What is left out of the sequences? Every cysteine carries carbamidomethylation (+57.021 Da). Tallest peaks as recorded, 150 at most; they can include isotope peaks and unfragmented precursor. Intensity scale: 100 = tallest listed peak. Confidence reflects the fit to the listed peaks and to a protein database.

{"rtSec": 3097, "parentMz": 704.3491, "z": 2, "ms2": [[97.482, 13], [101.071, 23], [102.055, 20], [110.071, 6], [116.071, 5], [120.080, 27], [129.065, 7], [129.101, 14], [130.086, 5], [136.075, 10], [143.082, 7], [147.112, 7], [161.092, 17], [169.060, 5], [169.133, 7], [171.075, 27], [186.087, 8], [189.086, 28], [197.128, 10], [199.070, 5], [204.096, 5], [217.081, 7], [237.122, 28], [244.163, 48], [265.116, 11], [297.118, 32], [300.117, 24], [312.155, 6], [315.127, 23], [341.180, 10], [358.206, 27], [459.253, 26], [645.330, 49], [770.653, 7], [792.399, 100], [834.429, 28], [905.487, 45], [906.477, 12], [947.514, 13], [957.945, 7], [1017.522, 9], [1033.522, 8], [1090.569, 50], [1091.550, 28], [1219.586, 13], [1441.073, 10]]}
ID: TSEGQLFWTNPK - 99%
Modifications: none
Chemical formula: C64H94N16O20
Theoretical neutral mass: 1406.6830 Da
Explained intensity: 71%
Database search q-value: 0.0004
Precursor neutral mass: 1406.684 Da
Residues whose order the peaks leave open: T1-S2, G4-Q5
Fragment ions: y1 (147.112), y2 (244.163), y3 (358.206), y4 (459.253), y5 (645.330), y6 (792.399), y7 (905.487), y9 (1090.569), b2 (189.086), y1-H2O (129.101), y1-NH3 (130.086), y3-NH3 (341.180), b2-H2O (171.075), b3-H2O (300.117), a2 (161.092), int GQ (186.087), int SE-H2O (199.070), int SE (217.081), int EGQ-H2O (297.118), int EGQ (315.127), imm. Q (101.071), imm. E (102.055), imm. F (120.080)

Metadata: Sample species: Paramecium tetraurelia. Digestion protease: trypsin. The experiment used timsTOF Pro 2 as its mass spectrometer.